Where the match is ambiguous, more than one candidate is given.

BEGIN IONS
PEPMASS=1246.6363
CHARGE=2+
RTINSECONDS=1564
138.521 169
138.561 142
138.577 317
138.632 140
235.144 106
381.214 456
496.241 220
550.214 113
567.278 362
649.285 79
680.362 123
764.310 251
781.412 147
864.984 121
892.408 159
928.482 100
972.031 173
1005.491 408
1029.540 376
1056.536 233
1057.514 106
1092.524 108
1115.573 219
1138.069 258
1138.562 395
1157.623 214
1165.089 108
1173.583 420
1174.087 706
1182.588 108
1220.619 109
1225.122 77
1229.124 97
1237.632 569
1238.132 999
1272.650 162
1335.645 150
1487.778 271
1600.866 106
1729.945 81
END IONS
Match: YVGDDVDKISKDKTFTIADYAK
Reliability: confident
Elemental formula: C112H174N26O38 | Monoisotopic mass: 2491.2482 Da | Explained intensity: 82% | Cleavages seen: 17 of 21 | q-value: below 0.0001 | Species: Methanococcus maripaludis
Assignments:
235.144,a2
381.214,y3
496.241,y4
550.214,b5
567.278,y5
649.285,b6
680.362,y6
764.310,b7
781.412,y7
864.984,y15++
892.408,b8
928.482,y8
972.031,y17++
1005.491,b9
1056.536,b19++
1092.524,b10
1115.573,y20++
1138.069,b20++
1138.562,b20++ 13C
1157.623,y10
1173.583,b21++
1174.087,b21++ 13C
1220.619,b11
1237.632,p-H2O++
1238.132,p-NH3++
1272.650,y11
1335.645,b12
1487.778,y13
1600.866,y14

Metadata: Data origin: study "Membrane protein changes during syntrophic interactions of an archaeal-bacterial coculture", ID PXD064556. Species in the dataset: Nitratidesulfovibrio vulgaris str. Hildenborough and Methanococcus maripaludis S2. Sample conditions: treatment: monoculture; material: whole cells; medium: CCMA medium, anaerobic, 37 °C; time: stationary phase. Proteins were subjected to digestion with trypsin. Spectra were acquired by HCD fragmentation; the instrument was Orbitrap Exploris 480.